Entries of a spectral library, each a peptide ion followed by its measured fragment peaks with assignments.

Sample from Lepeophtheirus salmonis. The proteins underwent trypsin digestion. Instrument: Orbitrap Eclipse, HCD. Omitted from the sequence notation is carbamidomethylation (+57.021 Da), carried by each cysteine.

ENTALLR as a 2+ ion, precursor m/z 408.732
111.804 6
129.103 7
130.294 6
133.501 6
175.118 34 y1
179.094 6
181.061 13
181.530 19
190.435 7
199.072 9
226.083 17 b2-18
281.124 12
288.203 71 y2
309.120 33
312.695 10
327.130 19 b3-18
335.204 10 y6-18(2+)
352.161 10
353.148 12
401.287 100 y3
472.324 81 y4
498.300 15
573.371 49 y5
809.412 8
Conf.: 99%

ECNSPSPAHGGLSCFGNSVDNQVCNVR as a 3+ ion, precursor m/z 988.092
120.080 8 imm(F)
129.065 11
175.118 17 y1
202.082 9 NS internal
244.074 6
272.070 16 b2-18
274.188 6 y2
290.080 23 b2
295.103 6
386.113 10 b3-18
388.230 13 y3
455.135 10
473.145 23 b4-18
491.157 8 b4
548.262 54 y4
647.329 37 y5
775.387 20 y6
889.432 49 y7
921.375 8 b18-18(2+)
980.391 8 b9
1004.458 100 y8
1015.434 8
1060.470 9 y19(2+)
1103.527 36 y9
1144.518 14 y21(2+)
1179.523 7 y22-17(2+)
1189.506 12 b12-18
1190.551 40 y10
1207.519 10 b12
1228.050 15 y23-17(2+)
1236.561 24 y23(2+)
1276.539 9 b13-18
1280.072 7 y24(2+)
1304.596 13 y11
1328.572 7
1337.101 8 y25(2+)
1344.591 12 y12-17
1361.623 28 y12
1437.571 7
1508.691 10 y13
Conf.: 99%

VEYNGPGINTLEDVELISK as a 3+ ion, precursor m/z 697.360
136.075 12 imm(Y)
147.113 7 y1
181.526 6
201.123 41 a2
216.097 7 NT internal
229.118 47 b2
234.144 34 y2
243.132 6 LE internal
278.112 6 YN internal
297.192 8
347.228 22 y3
394.206 6
455.178 9
457.228 7 LEDV internal
460.315 14 y4
523.253 13
540.262 6
558.277 10
586.276 10
589.355 15 y5
688.422 15 y6
699.349 9
714.334 7
755.412 7 y14-18(2+)
784.421 8
803.449 46 y7
813.380 8 b8-17
831.403 6
914.477 13 y8-18
915.469 8 y8-17
932.492 100 y8
1010.455 7
1027.489 9 b10-18
1028.489 11 b10-18 isotope
1045.558 28
1146.631 14 y10
1242.647 9 y11-18
1243.643 14 y11-17
1260.667 10 y11
1807.020 6
Conf.: 99%